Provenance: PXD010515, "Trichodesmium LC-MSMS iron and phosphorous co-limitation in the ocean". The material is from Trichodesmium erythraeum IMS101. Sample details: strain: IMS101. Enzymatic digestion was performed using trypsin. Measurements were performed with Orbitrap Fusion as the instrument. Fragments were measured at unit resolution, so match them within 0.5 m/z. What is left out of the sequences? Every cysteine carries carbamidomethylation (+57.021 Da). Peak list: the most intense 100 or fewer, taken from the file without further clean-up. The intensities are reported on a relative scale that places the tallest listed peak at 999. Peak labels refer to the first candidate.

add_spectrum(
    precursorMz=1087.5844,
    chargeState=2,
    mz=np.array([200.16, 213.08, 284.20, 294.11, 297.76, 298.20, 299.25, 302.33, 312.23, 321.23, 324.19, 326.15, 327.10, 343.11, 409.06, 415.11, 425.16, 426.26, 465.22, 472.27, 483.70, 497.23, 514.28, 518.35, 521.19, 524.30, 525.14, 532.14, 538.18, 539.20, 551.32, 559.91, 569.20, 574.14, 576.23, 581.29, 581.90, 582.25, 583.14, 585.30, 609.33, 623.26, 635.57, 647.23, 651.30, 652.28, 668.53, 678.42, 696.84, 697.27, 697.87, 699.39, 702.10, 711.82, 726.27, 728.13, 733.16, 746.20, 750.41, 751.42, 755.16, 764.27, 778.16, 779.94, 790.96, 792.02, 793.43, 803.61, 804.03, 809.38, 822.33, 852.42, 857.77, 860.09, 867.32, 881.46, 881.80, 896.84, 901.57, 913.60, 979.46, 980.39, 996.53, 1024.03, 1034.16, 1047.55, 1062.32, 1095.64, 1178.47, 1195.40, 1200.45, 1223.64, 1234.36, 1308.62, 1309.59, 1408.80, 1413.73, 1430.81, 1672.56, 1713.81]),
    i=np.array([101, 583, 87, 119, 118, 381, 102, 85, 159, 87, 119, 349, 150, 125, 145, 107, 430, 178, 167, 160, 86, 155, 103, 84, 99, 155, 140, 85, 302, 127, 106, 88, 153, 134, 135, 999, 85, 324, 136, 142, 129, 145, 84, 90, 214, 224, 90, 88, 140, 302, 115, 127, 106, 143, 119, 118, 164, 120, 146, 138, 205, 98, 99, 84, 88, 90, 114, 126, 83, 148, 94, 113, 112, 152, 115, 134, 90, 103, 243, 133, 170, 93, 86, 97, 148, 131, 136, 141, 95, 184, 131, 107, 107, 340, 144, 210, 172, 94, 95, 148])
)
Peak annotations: {"321.23": "y3", "581.29": "y5", "809.38": "y7", "1308.62": "y12", "343.11": "b3", "213.08": "b2-NH3", "326.15": "b3-NH3", "538.18": "b5-NH3", "651.30": "b6-NH3", "750.41": "b7-NH3", "979.46": "y9 or b9", "1178.47": "b11-NH3 or y11-NH3", "1195.40": "y11 or b11", "539.20": "b5-NH3 13C", "1309.59": "y12 13C"}
Top candidate: QTIPDIVVITDVALDPYSSK 90%
Mods: none
Chemical formula: C98H160N22O33
Monoisotopic mass: 2173.1518 Da
Precursor error: +1.1 ppm
Share of listed intensity explained: 26%
Bonds covered: 5 of 19
Protein's organism: Trichodesmium erythraeum
Observed mass: 2173.154 Da
Residues the ladder does not order: Q1-I3, P4-V8, I9-A13, L14-D15, P16-Y17, S18-K20